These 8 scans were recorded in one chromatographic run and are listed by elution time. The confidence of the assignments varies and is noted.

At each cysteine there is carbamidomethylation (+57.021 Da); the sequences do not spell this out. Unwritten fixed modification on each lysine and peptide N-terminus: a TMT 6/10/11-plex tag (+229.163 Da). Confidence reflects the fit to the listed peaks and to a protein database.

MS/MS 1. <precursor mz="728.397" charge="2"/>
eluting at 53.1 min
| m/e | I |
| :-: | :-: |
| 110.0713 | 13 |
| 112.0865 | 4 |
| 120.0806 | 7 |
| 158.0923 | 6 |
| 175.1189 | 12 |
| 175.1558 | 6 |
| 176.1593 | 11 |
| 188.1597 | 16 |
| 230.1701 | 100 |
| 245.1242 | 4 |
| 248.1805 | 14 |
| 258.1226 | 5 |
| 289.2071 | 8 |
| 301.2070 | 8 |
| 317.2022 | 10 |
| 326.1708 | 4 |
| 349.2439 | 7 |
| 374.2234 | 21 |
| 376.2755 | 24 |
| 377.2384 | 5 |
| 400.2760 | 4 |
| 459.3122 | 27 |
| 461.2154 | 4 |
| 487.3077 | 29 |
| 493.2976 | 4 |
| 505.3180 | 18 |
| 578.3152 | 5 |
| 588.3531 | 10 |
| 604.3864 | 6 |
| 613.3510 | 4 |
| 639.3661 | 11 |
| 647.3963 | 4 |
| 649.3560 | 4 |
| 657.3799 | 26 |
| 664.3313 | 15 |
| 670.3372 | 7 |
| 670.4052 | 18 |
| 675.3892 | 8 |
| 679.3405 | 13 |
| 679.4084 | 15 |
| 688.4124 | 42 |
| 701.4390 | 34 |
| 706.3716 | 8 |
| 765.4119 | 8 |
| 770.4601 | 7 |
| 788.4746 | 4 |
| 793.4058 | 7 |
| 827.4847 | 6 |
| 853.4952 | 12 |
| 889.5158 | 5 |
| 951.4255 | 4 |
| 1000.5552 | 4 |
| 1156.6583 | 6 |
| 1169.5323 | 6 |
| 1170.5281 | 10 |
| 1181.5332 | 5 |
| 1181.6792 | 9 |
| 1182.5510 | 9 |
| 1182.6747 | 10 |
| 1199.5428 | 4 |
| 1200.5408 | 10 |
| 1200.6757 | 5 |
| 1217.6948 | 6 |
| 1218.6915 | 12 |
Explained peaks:
| m/z | ion |
|---|---|
| 376.2755 | y1 +K |
| 505.3180 | y2 +E |
| 604.3864 | y3 +V |
| 701.4390 | y4 +P |
| 317.2022 | b1 +S |
| 374.2234 | b2 +G |
| 487.3077 | b3 +I |
| 588.3531 | b4 +T |
| 770.4601 | y5-H3PO4 |
| 657.3799 | b5-H3PO4 |
| 853.4952 | b7-H3PO4 |
| 289.2071 | a1 |
| 459.3122 | a3 |
| 679.4084 | parent-H3PO4^2 |
| 326.1708 | PVE internal |
| 230.1701 | tag ion |
Proposed peptide: SGITS(ph)PVEK
Probability: 98%
Backbone bonds with an ion: 8 of 8; Protein: Histone-lysine N-methyltransferase 2D (KMT2D, O14686); Residues the ladder does not order: none

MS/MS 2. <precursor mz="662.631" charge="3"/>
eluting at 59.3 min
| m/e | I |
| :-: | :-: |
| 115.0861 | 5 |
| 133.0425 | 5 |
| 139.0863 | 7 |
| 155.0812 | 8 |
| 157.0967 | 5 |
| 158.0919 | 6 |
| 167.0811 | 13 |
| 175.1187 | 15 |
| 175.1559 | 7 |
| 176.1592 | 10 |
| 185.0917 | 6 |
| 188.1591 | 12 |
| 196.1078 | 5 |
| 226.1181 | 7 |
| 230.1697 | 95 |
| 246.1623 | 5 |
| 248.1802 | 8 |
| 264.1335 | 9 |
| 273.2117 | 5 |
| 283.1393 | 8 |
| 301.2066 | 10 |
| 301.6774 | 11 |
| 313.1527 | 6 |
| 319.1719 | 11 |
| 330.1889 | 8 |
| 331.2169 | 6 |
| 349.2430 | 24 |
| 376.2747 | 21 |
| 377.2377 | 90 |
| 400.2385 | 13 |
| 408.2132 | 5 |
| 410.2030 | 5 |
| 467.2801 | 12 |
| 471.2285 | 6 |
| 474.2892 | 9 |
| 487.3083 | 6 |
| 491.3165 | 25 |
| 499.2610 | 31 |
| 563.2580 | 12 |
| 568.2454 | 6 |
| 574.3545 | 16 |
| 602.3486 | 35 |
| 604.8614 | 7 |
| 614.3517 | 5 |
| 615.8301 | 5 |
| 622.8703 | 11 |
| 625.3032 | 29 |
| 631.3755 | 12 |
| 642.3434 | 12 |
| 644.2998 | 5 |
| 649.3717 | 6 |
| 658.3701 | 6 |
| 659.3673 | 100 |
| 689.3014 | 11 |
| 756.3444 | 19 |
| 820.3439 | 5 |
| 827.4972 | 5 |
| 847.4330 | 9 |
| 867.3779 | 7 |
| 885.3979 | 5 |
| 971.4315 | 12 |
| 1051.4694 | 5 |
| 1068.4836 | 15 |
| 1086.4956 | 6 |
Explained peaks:
| m/z | ion |
|---|---|
| 175.1187 | y1 +R |
| 319.1719 | y3 +GS |
| 563.2580 | y5 +PM(ox) |
| 377.2377 | b1 +F |
| 474.2892 | b2 +P |
| 602.3486 | b3 +Q |
| 659.3673 | b4 +G |
| 158.0919 | y1-NH3 |
| 499.2610 | y5-CH4SO |
| 689.3014 | y7-H3PO4 |
| 820.3439 | y8-H3PO4 |
| 756.3444 | y15-H3PO4^2 |
| 642.3434 | b4-NH3 |
| 349.2430 | a1 |
| 574.3545 | a3 |
| 631.3755 | a4 |
| 155.0812 | GP internal |
| 157.0967 | PS-CO internal |
| 167.0811 | PS-H2O internal |
| 185.0917 | PS internal |
| 226.1181 | PQ internal |
| 283.1393 | PQG internal |
| 313.1527 | PSQ internal |
| 410.2030 | PPSQ internal |
| 230.1697 | tag ion |
Proposed peptide: FPQGPPSQMGS(ph)PM(ox)GSR
Probability: 98%
Backbone bonds with an ion: 7 of 15; Protein: Paraspeckle component 1 (PSPC1, Q8WXF1); Residues the ladder does not order: P5-S11, P12-M13, G14-S15

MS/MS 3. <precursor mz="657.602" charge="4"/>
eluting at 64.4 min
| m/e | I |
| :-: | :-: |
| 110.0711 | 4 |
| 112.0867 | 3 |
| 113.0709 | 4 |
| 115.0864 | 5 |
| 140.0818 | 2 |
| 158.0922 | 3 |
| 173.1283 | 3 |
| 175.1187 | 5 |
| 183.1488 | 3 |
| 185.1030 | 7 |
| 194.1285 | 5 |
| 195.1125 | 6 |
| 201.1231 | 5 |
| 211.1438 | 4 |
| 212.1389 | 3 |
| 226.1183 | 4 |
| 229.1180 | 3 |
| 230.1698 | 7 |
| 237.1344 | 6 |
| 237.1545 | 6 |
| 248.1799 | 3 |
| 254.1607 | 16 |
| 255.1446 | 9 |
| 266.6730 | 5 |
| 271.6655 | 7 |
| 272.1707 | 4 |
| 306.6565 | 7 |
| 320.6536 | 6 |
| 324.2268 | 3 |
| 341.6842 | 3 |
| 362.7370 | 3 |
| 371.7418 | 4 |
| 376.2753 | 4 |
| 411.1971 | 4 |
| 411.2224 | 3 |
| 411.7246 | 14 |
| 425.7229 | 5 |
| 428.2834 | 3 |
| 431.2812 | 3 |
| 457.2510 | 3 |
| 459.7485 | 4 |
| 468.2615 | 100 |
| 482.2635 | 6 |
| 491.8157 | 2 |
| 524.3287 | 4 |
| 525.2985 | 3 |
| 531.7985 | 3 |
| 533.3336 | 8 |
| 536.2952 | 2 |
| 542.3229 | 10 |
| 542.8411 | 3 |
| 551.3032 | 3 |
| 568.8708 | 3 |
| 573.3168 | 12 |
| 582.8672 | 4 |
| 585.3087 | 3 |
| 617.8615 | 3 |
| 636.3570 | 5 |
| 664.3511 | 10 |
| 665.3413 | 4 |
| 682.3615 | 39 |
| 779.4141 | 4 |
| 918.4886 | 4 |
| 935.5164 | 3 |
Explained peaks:
| m/z | ion |
|---|---|
| 175.1187 | y1 +R |
| 272.1707 | y2 +P |
| 457.2510 | y4 +GQ |
| 585.3087 | y5 +Q |
| 682.3615 | y6 +P |
| 341.6842 | y6^2 |
| 935.5164 | y8 +PR |
| 468.2615 | y8^2 |
| 237.1545 | b2^2 +SR |
| 320.6536 | b3^2 +S(ph) |
| 425.7229 | b5^2 +PL |
| 482.2635 | b6^2 +L |
| 531.7985 | b7^2 +V |
| 158.0922 | y1-NH3 |
| 254.1607 | y2-H2O |
| 255.1446 | y2-NH3 |
| 665.3413 | y6-NH3 |
| 411.2224 | y7-NH3^2 |
| 918.4886 | y8-NH3 |
| 459.7485 | y8-NH3^2 |
| 542.3229 | b3-H3PO4 |
| 271.6655 | b3-H3PO4^2 |
| 533.3336 | b8-H3PO4^2 |
| 573.3168 | b8-H2O^2 |
| 582.8672 | b9-H3PO4^2 |
| 173.1283 | VT-CO internal |
| 183.1488 | PL-CO internal |
| 201.1231 | VT internal |
| 211.1438 | PL internal |
| 226.1183 | PQ internal |
| 229.1180 | VE internal |
| 324.2268 | PLL internal |
| 411.1971 | PQGQ internal |
| 536.2952 | PRPQG internal |
| 664.3511 | PRPQGQ internal |
| 112.0867 | imm R-NH3 |
| 230.1698 | tag ion |
Proposed peptide: SRS(ph)PLLVTVVESDPRPQGQPR
Probability: 95%
Backbone bonds with an ion: 11 of 20; Protein: Protein TASOR 2 (TASOR2, Q5VWN6); Residues the ladder does not order: S1-R2, P4-L5, T8-D13, P14-R15, G18-Q19

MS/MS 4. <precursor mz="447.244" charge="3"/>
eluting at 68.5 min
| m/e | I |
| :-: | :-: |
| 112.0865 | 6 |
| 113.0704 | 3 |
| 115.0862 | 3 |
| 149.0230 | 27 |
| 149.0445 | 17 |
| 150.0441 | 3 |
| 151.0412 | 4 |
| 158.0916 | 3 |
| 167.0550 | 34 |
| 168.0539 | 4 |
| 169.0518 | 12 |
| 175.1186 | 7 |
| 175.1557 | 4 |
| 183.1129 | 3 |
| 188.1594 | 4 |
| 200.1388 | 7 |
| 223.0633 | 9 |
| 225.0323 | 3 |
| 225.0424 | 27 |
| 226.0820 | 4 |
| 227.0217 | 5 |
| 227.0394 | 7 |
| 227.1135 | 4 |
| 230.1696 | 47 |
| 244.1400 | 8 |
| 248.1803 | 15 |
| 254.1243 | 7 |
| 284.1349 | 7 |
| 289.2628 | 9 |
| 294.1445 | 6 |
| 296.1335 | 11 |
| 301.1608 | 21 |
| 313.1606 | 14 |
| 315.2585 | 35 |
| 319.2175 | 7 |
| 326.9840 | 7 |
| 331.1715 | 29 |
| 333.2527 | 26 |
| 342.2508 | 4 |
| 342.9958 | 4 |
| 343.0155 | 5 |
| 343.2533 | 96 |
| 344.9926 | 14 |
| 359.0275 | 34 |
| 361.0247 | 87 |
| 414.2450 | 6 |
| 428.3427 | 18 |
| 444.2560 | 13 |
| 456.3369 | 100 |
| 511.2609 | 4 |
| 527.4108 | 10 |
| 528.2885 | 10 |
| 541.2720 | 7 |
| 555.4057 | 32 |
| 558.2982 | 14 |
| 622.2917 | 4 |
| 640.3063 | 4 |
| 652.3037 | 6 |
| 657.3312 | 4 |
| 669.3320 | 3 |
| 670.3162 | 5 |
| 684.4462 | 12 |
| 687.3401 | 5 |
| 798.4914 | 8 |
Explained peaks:
| m/z | ion |
|---|---|
| 175.1186 | y1 +R |
| 343.2533 | b1 +L |
| 456.3369 | b2 +I |
| 555.4057 | b3 +V |
| 684.4462 | b4 +E |
| 798.4914 | b5 +N |
| 158.0916 | y1-NH3 |
| 244.1400 | y2-H3PO4 |
| 331.1715 | y3-H3PO4 |
| 444.2560 | y4-H3PO4 |
| 558.2982 | y5-H3PO4 |
| 687.3401 | y6-H3PO4 |
| 315.2585 | a1 |
| 428.3427 | a2 |
| 527.4108 | a3 |
| 112.0865 | imm R-NH3 |
| 230.1696 | tag ion |
Proposed peptide: LIVENLSS(ph)R
Probability: 90%
Alternatives: LIVENLS(ph)SR (confidence 10%)
Backbone bonds with an ion: 6 of 8; Residues the ladder does not order: L6-S8

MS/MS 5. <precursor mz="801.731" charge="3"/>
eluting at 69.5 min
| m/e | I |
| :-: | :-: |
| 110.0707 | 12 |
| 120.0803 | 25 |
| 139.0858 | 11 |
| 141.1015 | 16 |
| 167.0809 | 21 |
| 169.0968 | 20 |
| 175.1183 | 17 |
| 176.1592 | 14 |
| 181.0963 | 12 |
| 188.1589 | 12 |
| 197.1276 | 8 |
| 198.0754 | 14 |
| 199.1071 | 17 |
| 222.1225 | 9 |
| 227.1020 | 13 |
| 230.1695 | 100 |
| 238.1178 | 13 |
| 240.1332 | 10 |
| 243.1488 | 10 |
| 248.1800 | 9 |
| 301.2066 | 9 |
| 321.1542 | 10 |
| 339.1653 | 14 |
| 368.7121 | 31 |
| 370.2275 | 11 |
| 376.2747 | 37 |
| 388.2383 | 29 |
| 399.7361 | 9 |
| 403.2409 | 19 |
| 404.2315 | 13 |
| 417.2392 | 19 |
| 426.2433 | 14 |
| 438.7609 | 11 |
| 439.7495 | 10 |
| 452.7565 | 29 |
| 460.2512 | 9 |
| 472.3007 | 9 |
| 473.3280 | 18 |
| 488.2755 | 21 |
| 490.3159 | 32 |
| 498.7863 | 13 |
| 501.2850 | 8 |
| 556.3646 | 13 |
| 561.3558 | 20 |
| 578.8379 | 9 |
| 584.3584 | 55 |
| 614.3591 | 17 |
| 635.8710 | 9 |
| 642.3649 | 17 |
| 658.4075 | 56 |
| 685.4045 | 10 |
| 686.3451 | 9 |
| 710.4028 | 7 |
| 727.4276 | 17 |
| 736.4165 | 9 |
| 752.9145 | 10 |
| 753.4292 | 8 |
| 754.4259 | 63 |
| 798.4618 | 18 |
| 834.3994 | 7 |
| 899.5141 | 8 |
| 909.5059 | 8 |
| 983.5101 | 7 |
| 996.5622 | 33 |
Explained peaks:
| m/z | ion |
|---|---|
| 376.2747 | y1 +K |
| 490.3159 | y2 +N |
| 561.3558 | y3 +A |
| 658.4075 | y4 +P |
| 301.2066 | b1 +A |
| 388.2383 | b2 +S |
| 584.3584 | b4 +PV |
| 685.4045 | b5 +T |
| 727.4276 | y5-H3PO4 |
| 798.4618 | y6-H3PO4 |
| 399.7361 | y6-H3PO4^2 |
| 899.5141 | y7-H3PO4 |
| 996.5622 | y8-H3PO4 |
| 498.7863 | y8-H3PO4^2 |
| 370.2275 | b2-H2O |
| 754.4259 | b6-H3PO4 |
| 834.3994 | b6-H2O |
| 556.3646 | a4 |
| 240.1332 | PAA internal |
| 120.0803 | imm F |
| 230.1695 | tag ion |
Proposed peptide: ASPVTS(ph)PAAAFPTAS(ph)PANK
Probability: 98%
Backbone bonds with an ion: 8 of 18; Protein: Bromodomain adjacent to zinc finger domain protein 2A (BAZ2A, Q9UIF9); Residues the ladder does not order: P3-V4, S6-S15

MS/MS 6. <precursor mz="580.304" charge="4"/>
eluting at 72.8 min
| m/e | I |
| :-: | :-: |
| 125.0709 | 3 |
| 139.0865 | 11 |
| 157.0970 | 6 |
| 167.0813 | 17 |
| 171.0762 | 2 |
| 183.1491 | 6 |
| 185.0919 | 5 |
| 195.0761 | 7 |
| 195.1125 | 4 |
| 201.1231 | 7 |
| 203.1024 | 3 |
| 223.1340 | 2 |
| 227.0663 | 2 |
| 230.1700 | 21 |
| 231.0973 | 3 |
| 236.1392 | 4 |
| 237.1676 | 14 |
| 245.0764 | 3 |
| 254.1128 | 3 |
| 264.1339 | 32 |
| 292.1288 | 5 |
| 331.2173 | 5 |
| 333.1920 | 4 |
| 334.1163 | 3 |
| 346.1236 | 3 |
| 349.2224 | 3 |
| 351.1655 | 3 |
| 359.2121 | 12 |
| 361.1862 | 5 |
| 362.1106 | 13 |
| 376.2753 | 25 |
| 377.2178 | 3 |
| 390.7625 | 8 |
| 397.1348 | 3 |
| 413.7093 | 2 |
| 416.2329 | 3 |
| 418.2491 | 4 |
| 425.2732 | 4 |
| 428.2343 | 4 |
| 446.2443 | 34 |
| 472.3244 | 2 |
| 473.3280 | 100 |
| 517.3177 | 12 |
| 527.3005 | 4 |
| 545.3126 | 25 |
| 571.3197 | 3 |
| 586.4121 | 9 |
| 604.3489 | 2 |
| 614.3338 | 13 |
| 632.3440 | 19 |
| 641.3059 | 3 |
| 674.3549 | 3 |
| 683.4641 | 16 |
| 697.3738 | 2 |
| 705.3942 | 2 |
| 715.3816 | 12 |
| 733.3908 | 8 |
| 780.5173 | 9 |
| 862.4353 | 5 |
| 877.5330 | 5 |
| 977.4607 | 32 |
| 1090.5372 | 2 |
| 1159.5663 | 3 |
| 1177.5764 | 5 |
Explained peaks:
| m/z | ion |
|---|---|
| 376.2753 | y1 +K |
| 473.3280 | y2 +P |
| 237.1676 | y2^2 |
| 586.4121 | y3 +L |
| 683.4641 | y4 +P |
| 780.5173 | y5 +P |
| 390.7625 | y5^2 |
| 571.3197 | y8^2 +PPS(ph) |
| 359.2121 | b1 +E |
| 446.2443 | b2 +S |
| 545.3126 | b3 +V |
| 632.3440 | b4 +S |
| 733.3908 | b5 +T |
| 862.4353 | b6 +E |
| 977.4607 | b7 +D |
| 1090.5372 | b8 +L |
| 1177.5764 | b9 +S |
| 425.2732 | y6-H3PO4^2 |
| 428.2343 | b2-H2O |
| 527.3005 | b3-H2O |
| 614.3338 | b4-H2O |
| 715.3816 | b5-H2O |
| 1159.5663 | b9-H2O |
| 331.2173 | a1 |
| 418.2491 | a2 |
| 517.3177 | a3 |
| 604.3489 | a4 |
| 705.3942 | a5 |
| 157.0970 | SP-CO internal |
| 167.0813 | SP-H2O internal |
| 185.0919 | SP internal |
| 195.1125 | PP internal |
| 201.1231 | LS internal |
| 203.1024 | TE-CO internal |
| 227.0663 | ED-H2O internal |
| 231.0973 | TE internal |
| 245.0764 | ED internal |
| 346.1236 | TED internal |
| 362.1106 | PPS(ph) internal |
| 230.1700 | tag ion |
Proposed peptide: ESVSTEDLSPPS(ph)PPLPK
Probability: 98%
Backbone bonds with an ion: 14 of 16; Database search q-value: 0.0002; Protein: RE1-silencing transcription factor (REST, Q13127); Residues the ladder does not order: P10-S12

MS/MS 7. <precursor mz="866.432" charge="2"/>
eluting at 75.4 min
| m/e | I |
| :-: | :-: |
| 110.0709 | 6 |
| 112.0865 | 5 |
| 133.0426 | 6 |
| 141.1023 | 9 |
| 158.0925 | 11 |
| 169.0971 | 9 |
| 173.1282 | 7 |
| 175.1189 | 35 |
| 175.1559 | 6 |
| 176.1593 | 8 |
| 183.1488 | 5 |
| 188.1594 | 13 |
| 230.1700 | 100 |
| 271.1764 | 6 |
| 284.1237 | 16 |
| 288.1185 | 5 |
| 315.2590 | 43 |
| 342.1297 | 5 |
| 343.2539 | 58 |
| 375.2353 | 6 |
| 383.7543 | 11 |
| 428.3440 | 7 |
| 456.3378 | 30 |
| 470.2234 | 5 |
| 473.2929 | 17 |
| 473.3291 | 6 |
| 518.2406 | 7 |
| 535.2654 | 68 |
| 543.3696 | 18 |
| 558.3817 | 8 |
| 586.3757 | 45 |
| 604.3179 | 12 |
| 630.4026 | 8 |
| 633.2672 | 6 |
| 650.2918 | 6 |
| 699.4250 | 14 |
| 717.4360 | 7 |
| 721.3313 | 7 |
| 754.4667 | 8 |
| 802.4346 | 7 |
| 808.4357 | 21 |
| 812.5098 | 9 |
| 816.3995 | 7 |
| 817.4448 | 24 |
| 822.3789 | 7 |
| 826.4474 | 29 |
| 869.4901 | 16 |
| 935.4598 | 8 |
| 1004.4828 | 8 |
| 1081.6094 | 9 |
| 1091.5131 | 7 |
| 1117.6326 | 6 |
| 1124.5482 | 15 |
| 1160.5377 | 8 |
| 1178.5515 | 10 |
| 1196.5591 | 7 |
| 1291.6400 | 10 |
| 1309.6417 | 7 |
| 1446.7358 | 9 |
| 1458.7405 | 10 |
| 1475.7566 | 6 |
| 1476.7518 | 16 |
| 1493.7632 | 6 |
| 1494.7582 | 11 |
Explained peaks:
| m/z | ion |
|---|---|
| 175.1189 | y1 +R |
| 375.2353 | y3 +SL |
| 535.2654 | y4 +C |
| 650.2918 | y5 +D |
| 721.3313 | y6 +A |
| 822.3789 | y7 +T |
| 935.4598 | y8 +L |
| 343.2539 | b1 +L |
| 456.3378 | b2 +L |
| 543.3696 | b3 +S |
| 630.4026 | b4 +S |
| 158.0925 | y1-NH3 |
| 271.1764 | y2-NH3 |
| 518.2406 | y4-NH3 |
| 633.2672 | y5-NH3 |
| 1004.4828 | y9-H3PO4 |
| 1091.5131 | y10-H3PO4 |
| 1178.5515 | y11-H3PO4 |
| 1291.6400 | y12-H3PO4 |
| 699.4250 | b5-H3PO4 |
| 812.5098 | b6-H3PO4 |
| 315.2590 | a1 |
| 428.3440 | a2 |
| 817.4448 | parent-H3PO4^2 |
| 288.1185 | TAD internal |
| 112.0865 | imm R-NH3 |
| 133.0426 | imm C(cam) |
| 230.1700 | tag ion |
Proposed peptide: LLSSS(ph)LTADCSLR
Probability: 95%
Backbone bonds with an ion: 11 of 12; Protein: N-alpha-acetyltransferase 30 (NAA30, Q147X3); Residues the ladder does not order: S11-L12

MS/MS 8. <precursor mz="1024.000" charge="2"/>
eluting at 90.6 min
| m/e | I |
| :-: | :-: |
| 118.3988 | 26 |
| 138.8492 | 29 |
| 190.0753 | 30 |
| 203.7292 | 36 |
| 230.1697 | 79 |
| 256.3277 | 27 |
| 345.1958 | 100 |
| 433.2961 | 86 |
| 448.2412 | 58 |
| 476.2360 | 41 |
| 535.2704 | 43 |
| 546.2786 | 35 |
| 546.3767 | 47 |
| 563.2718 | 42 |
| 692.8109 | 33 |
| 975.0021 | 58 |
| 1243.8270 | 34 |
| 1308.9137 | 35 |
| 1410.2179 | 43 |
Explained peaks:
| m/z | ion |
|---|---|
| 433.2961 | y2 +GK |
| 546.3767 | y3 +L |
| 345.1958 | b1 +D |
| 476.2360 | b2 +M |
| 563.2718 | b3 +S |
| 448.2412 | a2 |
| 535.2704 | a3 |
| 975.0021 | parent-H3PO4^2 |
| 230.1697 | tag ion |
Proposed peptide: DMSPLS(ph)ETEMALGK
Probability: 55%
Alternatives: DMSPLSET(ph)EMALGK (confidence 30%)
Protein: Microtubule-associated protein 4 (MAP4, P27816)

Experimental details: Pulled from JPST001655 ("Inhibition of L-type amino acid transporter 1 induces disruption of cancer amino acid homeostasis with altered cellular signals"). Biological source: Homo sapiens. Experimental condition: material: biliary tract cancer cells; strain: KKU-100; time: 30 min; extract: Fe(III)-IMAC phosphopeptide enrichment. The protein sample was treated with trypsin for digestion. Acquisition was done on Q Exactive.